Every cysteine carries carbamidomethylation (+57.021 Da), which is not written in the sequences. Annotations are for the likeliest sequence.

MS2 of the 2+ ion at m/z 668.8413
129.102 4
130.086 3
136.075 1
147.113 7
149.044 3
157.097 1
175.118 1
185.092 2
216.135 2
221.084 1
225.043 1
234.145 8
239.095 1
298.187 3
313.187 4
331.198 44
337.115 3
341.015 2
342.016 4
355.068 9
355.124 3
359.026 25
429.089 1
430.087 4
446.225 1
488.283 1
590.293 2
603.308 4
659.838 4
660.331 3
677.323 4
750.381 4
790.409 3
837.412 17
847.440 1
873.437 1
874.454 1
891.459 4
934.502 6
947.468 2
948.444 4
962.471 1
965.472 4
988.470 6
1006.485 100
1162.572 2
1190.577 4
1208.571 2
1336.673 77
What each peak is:
  147.113 y1+ +K
  234.145 y2+ +S
  331.198 y3+ +P
  446.225 y4+ +D
  298.187 b2+ +(fo)-IR
  590.293 b4+ +YE
  677.323 b5+ +S
  790.409 b6+ +L
  891.459 b7+ +T
  1006.485 b8+ +D
  1190.577 b10+ +PS
  129.102 y1-H2O+
  130.086 y1-NH3+
  216.135 y2-H2O+
  313.187 y3-H2O+
  988.470 b8-H2O+
  1162.572 a10+
  659.838 p-H2O++
  660.331 p-NH3++
  1336.673 p+
  157.097 internal PS-CO
  185.092 internal PS
  136.075 imm. Y
Candidate peptides:
1. (fo)-IRYESLTDPSK: 85%
Modifications: formylation on the N-terminus | Calculated monoisotopic mass: 1335.6670 Da | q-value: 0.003 | Residues the ladder does not order: I1-R2, Y3-E4

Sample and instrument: Species listed for the study: Spodoptera frugiperda and Trichoplusia ni. Conditions of this sample: strain: High Five; material: cells; extract: tryptic peptides, high pH reversed-phase prefractionated; method: MaxQuant Andromeda peak list, HCD FTMS. Digest: trypsin. Peaks come from MaxQuant's processed lists, in which most multiply charged fragments are given as 1+.